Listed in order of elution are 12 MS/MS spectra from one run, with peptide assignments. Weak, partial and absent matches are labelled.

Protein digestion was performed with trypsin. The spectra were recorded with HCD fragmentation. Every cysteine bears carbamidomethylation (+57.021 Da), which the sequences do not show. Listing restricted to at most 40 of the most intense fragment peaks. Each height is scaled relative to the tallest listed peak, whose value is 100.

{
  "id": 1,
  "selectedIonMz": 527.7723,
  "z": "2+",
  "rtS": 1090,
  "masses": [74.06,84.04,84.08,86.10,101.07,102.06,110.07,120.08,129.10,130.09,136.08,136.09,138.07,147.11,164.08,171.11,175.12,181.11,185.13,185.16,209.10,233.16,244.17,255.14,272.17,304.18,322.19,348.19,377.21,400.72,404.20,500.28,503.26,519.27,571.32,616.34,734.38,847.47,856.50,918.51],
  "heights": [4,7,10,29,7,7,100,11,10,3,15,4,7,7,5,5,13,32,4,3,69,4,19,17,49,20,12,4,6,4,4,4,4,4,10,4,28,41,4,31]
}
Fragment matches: 147.11: y1 +K, 244.17: y2 +P, 404.20: y3 +C, 503.26: y4 +V, 616.34: y5 +I, 377.21: y6²⁺ +H, 129.10: y1-H2O, 130.09: y1-NH3, 74.06: immonium T, 84.04: immonium E-H2O, 84.08: immonium K-NH3, 86.10: immonium L/I, 102.06: immonium E, 110.07: immonium H
Call: ATEHIVCPK 90%
Modified residues: only the fixed ones; Molecular formula: C45H75N13O14S; Theoretical neutral mass: 1053.5277 Da; Bonds covered: 6 of 8

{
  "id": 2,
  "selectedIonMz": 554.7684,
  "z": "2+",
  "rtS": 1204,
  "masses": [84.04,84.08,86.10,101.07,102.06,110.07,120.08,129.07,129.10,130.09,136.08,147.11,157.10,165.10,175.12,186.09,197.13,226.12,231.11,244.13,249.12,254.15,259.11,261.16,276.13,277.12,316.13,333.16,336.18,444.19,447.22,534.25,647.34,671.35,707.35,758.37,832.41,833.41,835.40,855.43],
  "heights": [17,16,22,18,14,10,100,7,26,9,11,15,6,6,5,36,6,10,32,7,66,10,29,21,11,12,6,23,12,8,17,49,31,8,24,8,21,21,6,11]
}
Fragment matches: 147.11: y1 +K, 261.16: y2 +N, 447.22: y4 +GE, 534.25: y5 +S, 647.34: y6 +I, 832.41: y8 +GQ, 277.12: b2 +EF, 129.10: y1-H2O, 130.09: y1-NH3, 244.13: y2-NH3, 758.37: y7-NH3, 259.11: b2-H2O, 316.13: b3-H2O, 444.19: b4-H2O, 102.06: a1, 249.12: a2, 186.09: internal-GQ, 333.16: internal-FGQ, 84.04: immonium E-H2O, 84.08: immonium K-NH3, 86.10: immonium L/I, 101.07: immonium Q, 120.08: immonium F
Call: EFGQISGENK 99%
Modified residues: none; Molecular formula: C47H73N13O18; Theoretical neutral mass: 1107.5197 Da; Bonds covered: 6 of 9

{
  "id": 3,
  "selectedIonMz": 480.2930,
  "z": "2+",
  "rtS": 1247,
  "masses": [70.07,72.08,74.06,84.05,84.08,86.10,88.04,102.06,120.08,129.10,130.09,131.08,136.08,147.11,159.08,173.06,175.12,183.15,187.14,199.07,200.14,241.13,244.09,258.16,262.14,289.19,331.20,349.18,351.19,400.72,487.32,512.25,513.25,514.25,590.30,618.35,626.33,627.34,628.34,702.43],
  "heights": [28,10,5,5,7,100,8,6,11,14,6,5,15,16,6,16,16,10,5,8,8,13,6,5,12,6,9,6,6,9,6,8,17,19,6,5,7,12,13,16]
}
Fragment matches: no assignments
Call: no confident match

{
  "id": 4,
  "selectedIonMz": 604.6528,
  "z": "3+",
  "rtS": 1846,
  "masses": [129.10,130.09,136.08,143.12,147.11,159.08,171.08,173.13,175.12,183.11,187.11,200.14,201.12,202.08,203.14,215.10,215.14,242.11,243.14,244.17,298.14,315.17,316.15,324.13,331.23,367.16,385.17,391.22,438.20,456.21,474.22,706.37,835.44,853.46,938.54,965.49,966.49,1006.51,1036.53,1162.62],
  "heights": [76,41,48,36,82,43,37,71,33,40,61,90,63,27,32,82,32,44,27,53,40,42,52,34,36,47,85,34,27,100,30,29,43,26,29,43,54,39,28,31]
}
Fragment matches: 147.11: y1 +K, 706.37: y6, 1162.62: y10, 129.10: y1-H2O, 130.09: y1-NH3, 200.14: a2
Call: NLEGHVLTIEGHHEVK 60%

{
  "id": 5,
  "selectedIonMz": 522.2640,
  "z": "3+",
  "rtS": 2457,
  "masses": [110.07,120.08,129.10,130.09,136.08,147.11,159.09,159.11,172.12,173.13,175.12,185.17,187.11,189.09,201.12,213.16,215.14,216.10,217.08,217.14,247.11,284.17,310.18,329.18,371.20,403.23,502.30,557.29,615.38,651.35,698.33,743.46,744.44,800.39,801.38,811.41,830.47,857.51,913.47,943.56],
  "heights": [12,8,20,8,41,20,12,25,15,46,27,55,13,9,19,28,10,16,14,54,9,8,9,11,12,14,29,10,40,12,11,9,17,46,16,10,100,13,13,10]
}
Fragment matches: no assignments
Call: no reliable match

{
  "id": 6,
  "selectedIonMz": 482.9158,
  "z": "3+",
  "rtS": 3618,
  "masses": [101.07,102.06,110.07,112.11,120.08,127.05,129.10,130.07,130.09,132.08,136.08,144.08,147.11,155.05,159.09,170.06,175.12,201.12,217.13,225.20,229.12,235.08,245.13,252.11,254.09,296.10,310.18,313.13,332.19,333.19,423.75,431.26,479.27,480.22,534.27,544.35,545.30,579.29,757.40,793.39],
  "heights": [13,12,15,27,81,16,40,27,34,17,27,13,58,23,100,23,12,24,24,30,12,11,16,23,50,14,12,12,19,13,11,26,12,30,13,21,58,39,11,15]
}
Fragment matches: 147.11: y1 +K, 333.19: y2 +W, 423.75: y6²⁺, 545.30: y8²⁺ +DQ, 129.10: y1-H2O, 130.09: y1-NH3, 479.27: y7-NH3²⁺, 155.05: b2-NH3, 144.08: a2, 101.07: immonium Q, 120.08: immonium F, 159.09: immonium W
Call: NGWDQLRPFWK 85%
Modified residues: none; Molecular formula: C69H95N19O16; Theoretical neutral mass: 1445.7204 Da; Bonds covered: 4 of 10

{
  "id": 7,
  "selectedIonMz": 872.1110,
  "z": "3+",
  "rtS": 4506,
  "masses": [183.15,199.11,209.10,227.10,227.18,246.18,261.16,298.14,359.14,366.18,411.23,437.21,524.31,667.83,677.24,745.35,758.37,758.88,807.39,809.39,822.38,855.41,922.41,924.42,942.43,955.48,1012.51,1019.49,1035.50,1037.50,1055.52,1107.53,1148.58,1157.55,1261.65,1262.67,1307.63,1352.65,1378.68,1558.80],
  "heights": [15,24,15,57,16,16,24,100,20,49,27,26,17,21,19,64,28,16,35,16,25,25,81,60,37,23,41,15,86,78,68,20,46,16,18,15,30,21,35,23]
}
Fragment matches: 246.18: y2 +VK, 807.39: y6, 922.41: y7 +D, 1035.50: y8 +I, 1148.58: y9 +L, 1558.80: y13, 855.41: b8, 942.43: b9 +S, 1055.52: b10 +I, 1352.65: b13 +PEA, 924.42: b9-H2O, 1037.50: b10-H2O, 667.83: b13-H2O²⁺, 199.11: internal-PE-CO, 227.10: internal-PE, 227.18: internal-LL, 298.14: internal-PEA, 411.23: internal-IPEA, 524.31: internal-PEALL
Call: LHSGMTIDSIPEALLIDCCQLVK at M+1 90%
Modified residues: only the fixed ones; Molecular formula: C112H189N29O36S3; Theoretical neutral mass: 2612.3012 Da; Bonds covered: 9 of 22

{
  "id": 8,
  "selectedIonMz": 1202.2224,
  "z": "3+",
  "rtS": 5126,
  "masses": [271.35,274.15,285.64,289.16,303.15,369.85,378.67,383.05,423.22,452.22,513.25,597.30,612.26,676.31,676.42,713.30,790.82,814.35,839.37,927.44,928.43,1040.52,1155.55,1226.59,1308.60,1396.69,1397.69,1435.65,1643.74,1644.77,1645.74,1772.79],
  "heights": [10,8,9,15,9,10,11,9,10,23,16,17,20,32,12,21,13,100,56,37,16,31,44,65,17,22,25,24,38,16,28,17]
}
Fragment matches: 289.16: y3 +GGR, 452.22: y4 +Y, 612.26: y5 +C, 713.30: y6 +T, 814.35: y7 +T, 927.44: y8 +I, 1040.52: y9 +L, 1155.55: y10 +D, 1226.59: y11 +A, 1396.69: y13 +GI, 1643.74: y15 +SC, 1772.79: y16 +E, 513.25: b4, 676.31: b5 +Y, 839.37: b6 +Y, 1435.65: b12, 597.30: internal-PGSNLQ, 1397.69: y13 13C
Call: FVEHYYPGSNLQTFFESCGIADLITTCYGGR at M+2 95%
Modified residues: only the fixed ones; Molecular formula: C162H232N40O50S2; Theoretical neutral mass: 3601.6282 Da; Bonds covered: 16 of 30

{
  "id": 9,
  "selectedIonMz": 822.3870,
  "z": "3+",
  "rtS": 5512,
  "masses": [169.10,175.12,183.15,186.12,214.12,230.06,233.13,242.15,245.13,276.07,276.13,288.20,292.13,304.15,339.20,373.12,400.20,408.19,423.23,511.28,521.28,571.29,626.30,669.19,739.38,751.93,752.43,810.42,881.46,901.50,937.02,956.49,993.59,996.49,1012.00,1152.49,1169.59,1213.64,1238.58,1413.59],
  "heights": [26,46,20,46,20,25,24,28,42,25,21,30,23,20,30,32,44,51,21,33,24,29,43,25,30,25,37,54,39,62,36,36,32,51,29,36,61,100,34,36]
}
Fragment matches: 175.12: y1 +R, 511.28: y4 +AQH, 626.30: y5 +D, 739.38: y6 +L, 810.42: y7 +A, 881.46: y8 +A, 996.49: y9 +D, 276.07: b2 +CD, 373.12: b3 +P, 408.19: internal-PFY, 521.28: internal-PFYL
Call: CDPAPFYLFDEIDAALDAQHR at M+1 90%
Modified residues: only the fixed ones; Molecular formula: C110H158N28O35S; Theoretical neutral mass: 2463.1165 Da; Bonds covered: 9 of 20

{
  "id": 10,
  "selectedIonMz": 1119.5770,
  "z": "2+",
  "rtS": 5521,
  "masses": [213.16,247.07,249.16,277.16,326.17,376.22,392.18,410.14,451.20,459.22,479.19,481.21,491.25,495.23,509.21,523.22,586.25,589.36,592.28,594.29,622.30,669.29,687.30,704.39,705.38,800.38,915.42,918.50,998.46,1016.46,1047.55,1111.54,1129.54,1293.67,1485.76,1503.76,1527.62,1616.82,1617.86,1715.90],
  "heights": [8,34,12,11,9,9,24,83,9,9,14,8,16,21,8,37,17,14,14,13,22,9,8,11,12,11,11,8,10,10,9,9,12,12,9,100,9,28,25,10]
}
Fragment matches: 589.36: y5, 704.39: y6 +D, 918.50: y8 +TI, 1047.55: y9 +E, 1503.76: y13, 1616.82: y14 +L, 1715.90: y15 +V, 247.07: b2 +MD, 410.14: b3 +Y, 523.22: b4 +I, 622.30: b5 +V, 1485.76: y13-H2O, 495.23: a4, 594.29: a5, 213.16: internal-IV, 249.16: internal-YI-CO, 277.16: internal-YI, 326.17: internal-PID, 376.22: internal-YIV, 392.18: internal-DYI, 491.25: internal-DYIV, 586.25: internal-PIDME
Call: MDYIVLPIDMETIDTLVEK 90%
Modified residues: none; Molecular formula: C100H164N20O33S2; Theoretical neutral mass: 2237.1211 Da; Bonds covered: 9 of 18

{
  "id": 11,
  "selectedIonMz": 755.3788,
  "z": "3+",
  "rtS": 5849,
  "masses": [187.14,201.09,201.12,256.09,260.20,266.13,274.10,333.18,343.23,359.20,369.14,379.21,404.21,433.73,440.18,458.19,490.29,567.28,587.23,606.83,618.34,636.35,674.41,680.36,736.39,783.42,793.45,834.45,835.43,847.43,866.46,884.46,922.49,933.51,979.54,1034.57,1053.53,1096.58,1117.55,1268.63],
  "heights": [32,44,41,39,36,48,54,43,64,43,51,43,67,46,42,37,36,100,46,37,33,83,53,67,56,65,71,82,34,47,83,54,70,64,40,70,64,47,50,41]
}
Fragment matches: 260.20: y2 +LK, 490.29: y4 +TE, 674.41: y6 +AL, 834.45: y7 +C, 933.51: y8 +V, 1096.58: y9 +Y, 274.10: b3 +ASD, 256.09: b3-H2O
Call: ASDIVDSFNAFYVCALTELK at M+1 85%
Modified residues: only the fixed ones; Molecular formula: C102H155N23O33S; Theoretical neutral mass: 2262.0878 Da; Bonds covered: 7 of 19

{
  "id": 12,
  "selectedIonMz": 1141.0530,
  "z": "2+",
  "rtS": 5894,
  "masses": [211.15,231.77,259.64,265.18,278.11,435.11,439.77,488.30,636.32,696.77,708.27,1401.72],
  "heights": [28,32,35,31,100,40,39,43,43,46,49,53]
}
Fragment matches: 488.30: y4, 1401.72: y11, 278.11: b2 +YN
Call: YNFDGPNAFDFDLLYEVLK at M+1 60%